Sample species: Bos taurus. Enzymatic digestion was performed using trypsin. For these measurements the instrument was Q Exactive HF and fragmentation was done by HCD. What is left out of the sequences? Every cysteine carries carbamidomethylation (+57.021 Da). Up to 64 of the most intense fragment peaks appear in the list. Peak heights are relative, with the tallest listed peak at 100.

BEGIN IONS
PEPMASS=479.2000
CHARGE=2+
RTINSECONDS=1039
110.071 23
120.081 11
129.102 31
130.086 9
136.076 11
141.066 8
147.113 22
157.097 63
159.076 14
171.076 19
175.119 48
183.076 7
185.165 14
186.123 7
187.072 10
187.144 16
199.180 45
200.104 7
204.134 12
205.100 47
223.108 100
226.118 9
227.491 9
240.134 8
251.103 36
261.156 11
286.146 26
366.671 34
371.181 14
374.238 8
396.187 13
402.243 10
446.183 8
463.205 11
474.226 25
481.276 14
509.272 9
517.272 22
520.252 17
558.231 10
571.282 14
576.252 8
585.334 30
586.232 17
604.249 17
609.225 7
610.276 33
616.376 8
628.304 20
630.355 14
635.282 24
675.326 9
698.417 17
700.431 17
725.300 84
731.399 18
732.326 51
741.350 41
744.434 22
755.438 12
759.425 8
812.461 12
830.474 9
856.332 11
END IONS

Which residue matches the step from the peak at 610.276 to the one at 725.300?
Taking the difference yields 115.024, in agreement with aspartate (D), residue mass 115.027.

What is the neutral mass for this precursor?
By the relation M = (m/z − 1.00728) × 2, M is 956.385 Da.

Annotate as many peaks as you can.
immonium F	120.081
y1	175.119
a2	205.100
y2-NH3	286.146
y3-NH3	446.183
y3	463.205
y4	610.276
y5	725.300
y6	856.332

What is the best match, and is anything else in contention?
1. TMDFCQR (0.99)

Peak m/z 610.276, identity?
The ion observed at m/z 610.276 is y4. It represents the last 4 residues (FCQR), charge 1+.

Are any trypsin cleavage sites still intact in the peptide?
The peptide contains none.